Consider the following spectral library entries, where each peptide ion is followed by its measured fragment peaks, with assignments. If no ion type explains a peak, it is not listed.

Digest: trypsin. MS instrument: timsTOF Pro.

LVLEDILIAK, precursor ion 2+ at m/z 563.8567
213.160 2 b2
326.248 2 b3
331.232 21 y3
340.147 4 internal LED-H2O
342.199 10 internal VLE
358.158 74 internal LED
427.287 2 y4-NH3
437.271 2 b4-H2O
444.314 14 y4
455.291 6 b4
457.226 5 internal VLED
471.243 100 internal LEDI
557.398 20 y5
570.314 16 b5
655.400 2 y6-NH3
672.426 38 y6
683.394 13 b6
801.468 42 y7
896.536 2 y8-H2O
914.551 80 y8
1013.624 14 y9
Assignment confidence: 99%

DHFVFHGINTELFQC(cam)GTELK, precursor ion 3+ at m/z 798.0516
389.233 6 y3
477.236 16 b8^2+
499.228 21 b4
534.253 39 b9^2+
575.769 23 b10-H2O^2+
584.784 15 b10^2+
640.295 40 b11-H2O^2+
705.841 33 b12^2+
779.378 32 b13^2+
818.375 9 y7-NH3
873.938 20 y15^2+
982.468 18 y8
993.457 9 b17-H2O^2+
1062.031 12 y18-NH3^2+
1150.531 11 b10-H2O
1224.592 11 y10
1297.597 100 b11
1992.990 33 y17
2392.135 98 precursor
Assignment confidence: 99%

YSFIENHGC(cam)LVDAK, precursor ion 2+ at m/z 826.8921
333.175 4 y3
380.158 6 b3-H2O
398.167 3 b3
432.244 2 y4
545.331 1 y5
562.758 2 y10-H2O^2+
628.312 2 y11^2+
640.298 2 b5
705.358 3 y6
737.312 1 b6-NH3
762.382 8 y7
817.885 3 precursor-H2O^2+
891.397 4 b7
899.442 5 y8
996.449 1 y9-NH3
1013.481 8 y9
1108.444 2 b9
1142.525 11 y10
1255.613 3 y11
1402.672 12 y12
1435.636 5 b12
1472.684 2 y13-NH3
1489.709 10 y13
1652.770 100 precursor
Assignment confidence: 99%